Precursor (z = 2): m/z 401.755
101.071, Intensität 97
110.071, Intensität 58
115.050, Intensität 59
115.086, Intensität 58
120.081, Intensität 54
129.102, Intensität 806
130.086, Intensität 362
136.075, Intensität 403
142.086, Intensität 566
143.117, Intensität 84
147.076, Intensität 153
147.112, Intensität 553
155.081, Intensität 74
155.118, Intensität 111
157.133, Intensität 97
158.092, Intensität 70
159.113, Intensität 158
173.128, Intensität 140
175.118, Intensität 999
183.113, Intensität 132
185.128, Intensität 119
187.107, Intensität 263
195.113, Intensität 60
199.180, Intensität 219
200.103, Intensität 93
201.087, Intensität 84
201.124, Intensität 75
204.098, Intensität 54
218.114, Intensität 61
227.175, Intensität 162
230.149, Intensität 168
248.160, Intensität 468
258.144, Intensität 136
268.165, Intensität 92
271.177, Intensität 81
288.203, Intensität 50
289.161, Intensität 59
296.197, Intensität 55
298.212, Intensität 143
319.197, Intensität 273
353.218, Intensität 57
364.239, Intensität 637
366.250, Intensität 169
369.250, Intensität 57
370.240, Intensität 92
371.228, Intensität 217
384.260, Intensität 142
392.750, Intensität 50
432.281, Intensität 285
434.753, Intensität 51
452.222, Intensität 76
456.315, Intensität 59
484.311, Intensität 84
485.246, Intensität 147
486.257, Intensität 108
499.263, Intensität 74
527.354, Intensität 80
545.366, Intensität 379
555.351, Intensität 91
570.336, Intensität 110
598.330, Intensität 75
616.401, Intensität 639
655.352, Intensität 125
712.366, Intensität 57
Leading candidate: K(+58.01)AILATK
Certainty: fair
Neutral mass: 801.495 Da
Fragment annotation:
- 129.102: y1-H2O+
- 130.086: y1-NH3+
- 147.112: y1+
- 159.113: a1+
- 230.149: a2+
- 248.160: y2+
- 258.144: b2+
- 298.212: internal AIL
- 319.197: y3+
- 353.218: b3-H2O+
- 369.250: internal AILA
- 371.228: b3+
- 392.750: parent-H2O++
- 432.281: y4+
- 456.315: a4+
- 484.311: b4+
- 527.354: y5-H2O+
- 545.366: y5+
- 555.351: b5+
- 616.401: y6+

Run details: Study of urolithin metabolism by gut Enterocloster species. Cultures of E. asparagiformis, E. citroniae and E. pacaense were treated with urolithin M6 or DMSO vehicle, and untargeted proteomics was used to find proteins induced by the urolithin, leading to a 10-hydroxy urolithin dehydroxylase operon (uxd). Sample details: material: cell lysate; treatment: vehicle (DMSO); time: 4 h. The peptides come from proteins digested with trypsin. Mass spectrometer used: Orbitrap Fusion.